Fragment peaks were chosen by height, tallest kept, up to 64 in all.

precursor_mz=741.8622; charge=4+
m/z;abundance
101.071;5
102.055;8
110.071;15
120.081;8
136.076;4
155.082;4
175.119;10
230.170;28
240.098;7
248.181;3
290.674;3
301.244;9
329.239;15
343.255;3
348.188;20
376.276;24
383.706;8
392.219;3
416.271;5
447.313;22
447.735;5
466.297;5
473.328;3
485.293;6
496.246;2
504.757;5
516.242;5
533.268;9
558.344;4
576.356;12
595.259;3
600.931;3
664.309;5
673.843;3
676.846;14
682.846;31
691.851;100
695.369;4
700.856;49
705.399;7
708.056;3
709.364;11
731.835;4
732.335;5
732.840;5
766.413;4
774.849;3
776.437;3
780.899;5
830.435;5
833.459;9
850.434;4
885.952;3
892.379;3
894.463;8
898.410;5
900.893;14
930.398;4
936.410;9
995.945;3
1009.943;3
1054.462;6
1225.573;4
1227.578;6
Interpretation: [TMT6plex]-VHNDAQNFDYDHDAFLGAEEAK[TMT6plex]
Estimated confidence: secure
Modifications: a TMT 6/10/11-plex tag on the N-terminus and a TMT 6/10/11-plex tag on K22 | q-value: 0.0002 | Measured neutral mass: 2963.420 Da | Stretches of unproven order: F8-D11, H12-D13
Ion assignments:
mz,ion
101.07,imm Q
102.06,imm E
110.07,imm H
120.08,imm F
136.08,imm Y
230.17,whole tag
290.67,b3++
301.24,a1
329.24,b1
348.19,b4++
376.28,y1
383.71,b5++
447.31,y2
447.74,b6++
466.30,b2
496.25,b7-NH3++
504.76,b7++
558.34,y3-H2O
576.36,y3
600.93,b13+++
695.37,b4
705.40,y4
774.85,b11++
776.44,y5
833.46,y6
892.38,b13-NH3++
894.46,b6
900.89,b13++
936.41,b14++
1009.94,b15++

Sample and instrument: Derived from Rattus norvegicus. Sample conditions: strain: INS-1E; material: cell lysate; medium: Krebs-Ringer bicarbonate HEPES buffer; extract: TiO2 phosphopeptide-enriched; multiplexed conditions: high glucose 16.7 mM and low glucose 2.5 mM at 5, 30 and 60 min. Proteins were cut into peptides with trypsin. The mass spectrometer was LTQ Orbitrap Elite.